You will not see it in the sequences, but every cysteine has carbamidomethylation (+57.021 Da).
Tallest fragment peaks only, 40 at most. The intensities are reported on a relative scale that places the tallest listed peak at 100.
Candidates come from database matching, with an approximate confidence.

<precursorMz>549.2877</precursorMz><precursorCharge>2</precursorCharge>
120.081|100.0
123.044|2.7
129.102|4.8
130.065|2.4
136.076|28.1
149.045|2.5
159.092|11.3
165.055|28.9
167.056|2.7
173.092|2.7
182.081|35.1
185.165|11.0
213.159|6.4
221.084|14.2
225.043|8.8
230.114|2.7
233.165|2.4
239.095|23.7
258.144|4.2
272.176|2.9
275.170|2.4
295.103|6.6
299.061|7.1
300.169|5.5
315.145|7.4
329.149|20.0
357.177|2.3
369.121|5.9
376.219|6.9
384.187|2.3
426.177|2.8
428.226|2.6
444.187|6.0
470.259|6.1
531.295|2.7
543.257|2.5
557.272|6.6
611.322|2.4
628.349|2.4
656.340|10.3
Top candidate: VLEGAWIFY
Probability: 99%
Chemical formula: C56H76N10O13
Calculated mass: 1096.5593 Da
From protein: Gamma-crystallin S (CRYGS, P06504)
Species: Bos taurus
Neutral mass: 1096.561 Da
Ions assigned: imm F = 120.081, imm Y = 136.076, imm W = 159.092, y(1)+ = 182.081, a(2)+ = 185.165, b(2)+ = 213.159, internal WI-CO = 272.176, internal WI = 300.169, internal GAW = 315.145, y(2)+ = 329.149, internal GAWI = 428.226, internal EGAW = 444.187, b(5)+ = 470.259, a(6)+ = 628.349, b(6)+ = 656.340

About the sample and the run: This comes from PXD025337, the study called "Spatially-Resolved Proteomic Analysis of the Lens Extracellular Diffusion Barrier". The sample is from Bos taurus. Enzyme used for proteolysis: trypsin. Spectra were acquired by HCD fragmentation; the instrument was Q Exactive Plus.